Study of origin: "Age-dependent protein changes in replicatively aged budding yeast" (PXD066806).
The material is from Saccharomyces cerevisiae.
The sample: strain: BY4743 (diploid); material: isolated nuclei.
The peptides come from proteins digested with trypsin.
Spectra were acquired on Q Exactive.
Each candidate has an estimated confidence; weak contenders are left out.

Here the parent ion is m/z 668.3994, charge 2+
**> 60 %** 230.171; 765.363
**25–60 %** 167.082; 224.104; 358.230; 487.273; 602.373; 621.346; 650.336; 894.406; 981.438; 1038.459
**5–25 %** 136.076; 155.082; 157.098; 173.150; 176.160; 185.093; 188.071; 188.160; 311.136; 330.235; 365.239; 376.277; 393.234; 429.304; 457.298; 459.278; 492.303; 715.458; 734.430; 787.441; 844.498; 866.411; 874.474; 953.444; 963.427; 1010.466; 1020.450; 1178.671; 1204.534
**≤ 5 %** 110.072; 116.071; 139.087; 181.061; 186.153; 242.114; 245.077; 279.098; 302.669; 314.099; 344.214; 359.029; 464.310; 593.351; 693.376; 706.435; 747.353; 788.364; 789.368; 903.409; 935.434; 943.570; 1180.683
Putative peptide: (+229.16)-YVELPEK(+229.16)
Assignment confidence: 0.95
Mods: a TMT 6/10/11-plex tag on the N-terminus and a TMT 6/10/11-plex tag on K7
Molecular formula: C57[13C]8H104N10[15N]2O17
Backbone bonds with an ion: 5 of 6
Source protein: Pyrroline-5-carboxylate reductase (PRO3, P32263)
Organism: Saccharomyces cerevisiae
Neutral mass: 1334.784 Da
Order not fixed by the main ion series: P5-E6
Assignments: y1 at 376.277, y3 at 602.373, y4 at 715.458, y4^2 at 358.230, y5 at 844.498, y6 at 943.570, b1 at 393.234, b2 at 492.303, b3 at 621.346, b4 at 734.430, a1 at 365.239, a2 at 464.310, a3 at 593.351, a4 at 706.435, imm Y at 136.076, tag ion at 230.171